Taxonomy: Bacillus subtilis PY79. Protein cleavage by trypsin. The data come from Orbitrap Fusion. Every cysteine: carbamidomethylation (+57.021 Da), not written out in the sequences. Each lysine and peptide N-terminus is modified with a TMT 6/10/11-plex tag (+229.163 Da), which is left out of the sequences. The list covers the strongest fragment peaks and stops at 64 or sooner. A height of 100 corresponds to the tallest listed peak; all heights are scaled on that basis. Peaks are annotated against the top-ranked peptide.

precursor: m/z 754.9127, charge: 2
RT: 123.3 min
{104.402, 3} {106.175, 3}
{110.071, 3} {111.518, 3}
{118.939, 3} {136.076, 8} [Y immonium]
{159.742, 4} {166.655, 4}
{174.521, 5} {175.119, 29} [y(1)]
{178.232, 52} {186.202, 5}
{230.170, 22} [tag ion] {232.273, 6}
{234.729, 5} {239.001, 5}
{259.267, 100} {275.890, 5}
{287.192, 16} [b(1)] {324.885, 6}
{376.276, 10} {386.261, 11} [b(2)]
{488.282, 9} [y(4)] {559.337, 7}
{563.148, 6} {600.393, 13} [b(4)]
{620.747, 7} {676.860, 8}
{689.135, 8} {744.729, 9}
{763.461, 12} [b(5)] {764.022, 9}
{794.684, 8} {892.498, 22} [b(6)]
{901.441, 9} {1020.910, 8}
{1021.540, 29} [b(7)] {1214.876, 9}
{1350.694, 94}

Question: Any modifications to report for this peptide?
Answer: No, nothing to report.

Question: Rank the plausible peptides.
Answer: GVLTYEEIAER
Reliability: 99%

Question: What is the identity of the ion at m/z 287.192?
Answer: The signal at m/z 287.192 corresponds to b(1), namely the first residue (G), charge 1+.